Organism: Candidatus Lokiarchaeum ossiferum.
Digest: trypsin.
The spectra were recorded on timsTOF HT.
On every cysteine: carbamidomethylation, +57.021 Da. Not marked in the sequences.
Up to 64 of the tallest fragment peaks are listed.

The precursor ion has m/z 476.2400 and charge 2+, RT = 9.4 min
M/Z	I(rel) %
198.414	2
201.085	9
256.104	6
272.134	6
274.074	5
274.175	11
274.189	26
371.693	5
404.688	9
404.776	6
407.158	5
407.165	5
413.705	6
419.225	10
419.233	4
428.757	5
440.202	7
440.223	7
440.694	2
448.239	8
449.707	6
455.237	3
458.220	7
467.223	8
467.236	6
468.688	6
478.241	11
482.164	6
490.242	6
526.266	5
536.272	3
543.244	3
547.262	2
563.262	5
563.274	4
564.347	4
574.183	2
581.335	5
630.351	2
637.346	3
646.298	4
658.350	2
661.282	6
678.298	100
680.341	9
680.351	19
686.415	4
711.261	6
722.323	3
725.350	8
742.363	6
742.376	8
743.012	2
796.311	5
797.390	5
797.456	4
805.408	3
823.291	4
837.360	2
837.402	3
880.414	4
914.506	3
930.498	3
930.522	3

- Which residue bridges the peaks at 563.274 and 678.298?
  Observed difference: 115.024. Matching residue: aspartate (D). Residue mass: 115.027.

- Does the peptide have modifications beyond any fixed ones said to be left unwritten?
  No, none to report.

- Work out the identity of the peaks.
  274.189  y2
526.266  y4
680.351  y6
272.134  b2
563.274  b5
678.298  b6
467.236  prec-18^2

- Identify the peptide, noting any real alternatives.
  - DRPGHDVR, probability 0.85

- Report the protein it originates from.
  GDP-mannose 4,6-dehydratase (NEF87_004323, A0ABY6HWY5), residues 273 to 280.

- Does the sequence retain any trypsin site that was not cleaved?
  Zero missed sites.

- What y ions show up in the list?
  y2, y4 and y6.